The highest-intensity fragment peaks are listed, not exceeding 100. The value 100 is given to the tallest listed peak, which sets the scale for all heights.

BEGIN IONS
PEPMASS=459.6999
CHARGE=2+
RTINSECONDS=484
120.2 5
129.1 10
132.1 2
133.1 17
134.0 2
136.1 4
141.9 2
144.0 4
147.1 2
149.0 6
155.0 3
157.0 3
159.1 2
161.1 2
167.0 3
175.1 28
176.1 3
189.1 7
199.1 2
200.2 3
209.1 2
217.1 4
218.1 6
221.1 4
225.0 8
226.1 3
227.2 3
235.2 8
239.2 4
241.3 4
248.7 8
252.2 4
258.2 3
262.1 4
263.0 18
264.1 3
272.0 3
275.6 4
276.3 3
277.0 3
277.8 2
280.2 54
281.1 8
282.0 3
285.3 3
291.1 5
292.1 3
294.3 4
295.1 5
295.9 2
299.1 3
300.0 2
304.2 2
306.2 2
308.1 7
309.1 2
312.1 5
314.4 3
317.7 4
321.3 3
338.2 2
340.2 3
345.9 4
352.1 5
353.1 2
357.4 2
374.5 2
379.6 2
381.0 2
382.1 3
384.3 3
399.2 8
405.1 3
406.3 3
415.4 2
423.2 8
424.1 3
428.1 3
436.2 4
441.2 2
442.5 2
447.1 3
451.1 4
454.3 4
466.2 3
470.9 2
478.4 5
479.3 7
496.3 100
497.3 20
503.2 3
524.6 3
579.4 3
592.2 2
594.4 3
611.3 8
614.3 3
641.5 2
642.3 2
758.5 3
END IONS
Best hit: C[Carbamidomethyl]FDPSHR
Assignment confidence: 99%
Elemental formula: C38H55N13O12S
Theoretical neutral mass: 917.3814 Da
Precursor error: +4.2 ppm
Precursor neutral mass: 917.385 Da
Marked peaks:
| m/z | ion |
|---|---|
| 496.3 | y4 |
| 280.2 | a2 |
| 175.1 | y1 |
| 497.3 | y4 isotope |
| 133.1 | a1 |
| 399.2 | y3 |
| 423.2 | b3 |
| 308.1 | b2 |
| 312.1 | y2 |
| 405.1 | b3-H2O |
| 424.1 | b3 isotope |

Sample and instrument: Sample species: Sus scrofa domesticus. The sample: strain: Yorkshire; material: seminal plasma extracellular vesicles; extract: ultracentrifugation-isolated vesicles, urea lysis, FASP trypsin digest. Protein cleavage by trypsin. Instrument: Orbitrap Fusion; fragmentation: HCD. Fragment m/z values are accurate only to about 0.5.